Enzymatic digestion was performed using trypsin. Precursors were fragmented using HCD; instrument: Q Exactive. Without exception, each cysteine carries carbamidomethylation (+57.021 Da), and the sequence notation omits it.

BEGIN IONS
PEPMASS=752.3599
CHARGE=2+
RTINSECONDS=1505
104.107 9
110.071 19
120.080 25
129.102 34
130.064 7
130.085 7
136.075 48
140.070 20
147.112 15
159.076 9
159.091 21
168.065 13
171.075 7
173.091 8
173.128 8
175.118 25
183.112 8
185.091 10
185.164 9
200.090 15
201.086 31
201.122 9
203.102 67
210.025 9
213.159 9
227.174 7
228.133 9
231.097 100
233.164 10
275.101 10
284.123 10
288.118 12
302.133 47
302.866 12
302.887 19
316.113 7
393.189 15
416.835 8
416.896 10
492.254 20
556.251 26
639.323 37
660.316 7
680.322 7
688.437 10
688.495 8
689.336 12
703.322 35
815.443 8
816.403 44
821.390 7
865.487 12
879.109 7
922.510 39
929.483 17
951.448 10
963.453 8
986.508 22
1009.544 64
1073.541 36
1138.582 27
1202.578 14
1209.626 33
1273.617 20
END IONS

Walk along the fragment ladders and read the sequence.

Converting the precursor at m/z 752.3599 (2+) to neutral mass gives 1502.705 Da.

We read the y series from the C-terminus, starting from water plus a proton (19.018):
y1 175.118: +156.100 = R
y3 393.189: +218.071 = maybe A + M(+15.99), or M + S; order not shown
y4 556.251: +163.062 = Y
y5 703.322: +147.071 = F
y6 816.403: +113.081 = L/I
y7 929.483: +113.080 = L/I
y8 986.508: +57.025 = G
y9 1073.541: +87.033 = S
y10 1202.578: +129.037 = E
y11 1273.617: +71.039 = A
Remainder from the last y ion to MH+: 230.10 = maybe E + T, or M + V; order not shown

b ladder from the N-terminus, baseline proton = 1.007:
b2 231.097: +230.090 = maybe E + T, or M + V; order not shown
b3 302.133: +71.036 = A

These steps get as far as <gap 230.090>AESGLLFY<gap 218.071>R, leaving the gaps open. Read L as L or I.

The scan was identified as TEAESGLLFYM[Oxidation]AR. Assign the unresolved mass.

230.090 Da is TE, whose residues add up to 230.090.
218.071 Da is M[Oxidation]A, whose residues add up to 218.073.
Whole peptide: calculated 1502.708 Da, measured 1502.705.

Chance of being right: 99%
Matched peaks:
immonium F: 120.080
immonium Y: 136.075
internal-EA-CO: 173.091
y1: 175.118
internal-EA: 201.086
a2: 203.102
internal-LL: 227.174
b2: 231.097
b3-H2O: 284.123
internal-AES: 288.118
b3: 302.133
y3: 393.189
y4-CH4SO: 492.254
y4: 556.251
y5-CH4SO: 639.323
y5: 703.322
y6: 816.403
y7-CH4SO: 865.487
y8-CH4SO: 922.510
y7: 929.483
y8: 986.508
y9-CH4SO: 1009.544
y9: 1073.541
y10-CH4SO: 1138.582
y10: 1202.578
y11-CH4SO: 1209.626
y11: 1273.617